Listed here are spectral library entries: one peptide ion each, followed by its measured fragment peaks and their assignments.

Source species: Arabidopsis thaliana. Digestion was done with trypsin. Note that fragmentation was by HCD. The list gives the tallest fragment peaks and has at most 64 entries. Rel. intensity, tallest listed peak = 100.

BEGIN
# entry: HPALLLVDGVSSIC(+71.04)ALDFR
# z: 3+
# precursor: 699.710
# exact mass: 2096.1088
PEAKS
ion at 110.072, 6.2 (Imm-H)
ion at 120.081, 20.0 (Imm-F)
ion at 129.103, 10.3
ion at 130.032, 2.3
ion at 136.076, 3.0
ion at 147.059, 10.7
ion at 158.093, 6.2 (y1-NH3)
ion at 169.097, 6.6 (PA internal)
ion at 173.128, 8.0
ion at 175.119, 17.3 (y1)
ion at 187.107, 5.0 (VS internal)
ion at 190.098, 5.5
ion at 199.108, 3.2
ion at 215.103, 8.2 (VD internal)
ion at 226.119, 8.9 (GVS-H2O internal)
ion at 226.155, 6.5
ion at 227.103, 8.6
ion at 235.119, 19.1 (b2)
ion at 244.129, 5.4 (GVS internal)
ion at 244.166, 5.7
ion at 246.090, 5.2 (C(+71.04)A internal)
ion at 254.149, 2.3
ion at 270.144, 2.2
ion at 272.123, 6.1 (VDG internal)
ion at 282.181, 8.3 (PAL internal)
ion at 288.144, 18.4 (b3-H2O)
ion at 298.211, 2.5 (ALL internal)
ion at 305.162, 6.4 (y2-NH3)
ion at 322.187, 100.0 (y2)
ion at 328.186, 2.6 (LVD internal)
ion at 359.174, 3.2 (IC(+71.04)A internal)
ion at 372.743, 6.4 (b7++)
ion at 395.265, 5.3 (PALL internal)
ion at 398.197, 2.2 (y6++)
ion at 419.238, 4.7 (b4)
ion at 437.214, 13.2 (y3)
ion at 504.330, 2.3 (a5)
ion at 508.350, 5.1 (PALLL internal)
ion at 514.314, 5.1 (b5-H2O)
ion at 532.324, 18.4 (b5)
ion at 550.296, 8.8 (y4)
ion at 566.365, 10.9
ion at 617.416, 5.5 (a6)
ion at 621.337, 15.7 (y5)
ion at 627.403, 5.0 (b6-H2O)
ion at 645.407, 38.1 (b6)
ion at 675.345, 2.1
ion at 676.351, 2.3
ion at 744.481, 8.4 (b7)
ion at 745.473, 3.2
ion at 795.381, 36.8 (y6)
ion at 841.495, 2.5 (b8-H2O)
ion at 859.501, 2.4 (b8)
ion at 898.515, 5.4 (b9-H2O)
ion at 899.532, 2.1
ion at 908.471, 5.6 (y7)
ion at 909.464, 6.0
ion at 916.527, 25.6 (b9)
ion at 916.694, 2.3
ion at 995.503, 7.8 (y8)
ion at 1015.596, 3.1 (b10)
ion at 1082.530, 7.8 (y9)
ion at 1083.520, 4.7
ion at 2133.499, 2.2
END
Confidence in the match: 0.90